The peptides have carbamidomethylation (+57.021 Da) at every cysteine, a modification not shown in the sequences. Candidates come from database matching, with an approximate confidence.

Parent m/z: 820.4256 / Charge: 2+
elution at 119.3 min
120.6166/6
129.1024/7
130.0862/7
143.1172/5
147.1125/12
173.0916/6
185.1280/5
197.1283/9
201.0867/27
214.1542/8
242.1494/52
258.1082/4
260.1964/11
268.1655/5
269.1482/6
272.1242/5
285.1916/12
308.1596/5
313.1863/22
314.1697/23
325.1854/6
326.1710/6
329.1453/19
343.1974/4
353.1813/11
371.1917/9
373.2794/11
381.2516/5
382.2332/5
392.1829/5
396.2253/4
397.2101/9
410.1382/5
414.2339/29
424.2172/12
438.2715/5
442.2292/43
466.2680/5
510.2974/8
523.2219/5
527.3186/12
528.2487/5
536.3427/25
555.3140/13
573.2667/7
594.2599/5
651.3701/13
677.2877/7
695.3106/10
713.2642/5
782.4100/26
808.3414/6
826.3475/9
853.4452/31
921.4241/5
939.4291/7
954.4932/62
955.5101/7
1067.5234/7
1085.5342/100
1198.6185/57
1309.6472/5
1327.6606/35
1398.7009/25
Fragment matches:
147.1125 → y1+ +K
260.1964 → y2+ +I
373.2794 → y3+ +L
536.3427 → y4+ +Y
651.3701 → y5+ +D
782.4100 → y6+ +M
853.4452 → y7+ +A
954.4932 → y8+ +T
1085.5342 → y9+ +M
1198.6185 → y10+ +I
1327.6606 → y11+ +E
1398.7009 → y12+ +A
242.1494 → b3+ +AGI
313.1863 → b4+ +A
442.2292 → b5+ +E
555.3140 → b6+ +I
129.1024 → y1-H2O+
130.0862 → y1-NH3+
1067.5234 → y9-H2O+
1309.6472 → y11-H2O+
424.2172 → b5-H2O+
214.1542 → a3+
285.1916 → a4+
414.2339 → a5+
527.3186 → a6+
173.0916 → int. TA
185.1280 → int. IA
201.0867 → int. AE
314.1697 → int. IAE
371.1917 → int. GIAE
392.1829 → int. DYL
410.1382 → int. MDY
523.2219 → int. MDYL
Top hit: AGIAEIMTAMDYLIK (almost certain, 99%)
Mods: none
Monoisotopic mass: 1638.8361 Da
Precursor error: +0.3 ppm
Matched intensity: 78%
Bonds covered: 12 of 14
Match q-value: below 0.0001
Protein match: Peptidase T (pepT, P55179)
Position in protein: 145-159
Neutral mass: 1638.837 Da

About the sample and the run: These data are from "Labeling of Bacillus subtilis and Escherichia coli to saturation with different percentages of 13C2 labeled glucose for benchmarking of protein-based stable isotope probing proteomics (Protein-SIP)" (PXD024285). The study covers Escherichia coli and Bacillus subtilis subsp. subtilis 6051-HGW. Recorded for this sample: strain: ATCC 6051; material: cells; medium: Bacillus minimal medium with glucose; treatment: glucose-2-13C labeling; dose: 0% 13C2 glucose (natural abundance). The proteins were cleaved with trypsin. Measured on Q Exactive Plus (HCD).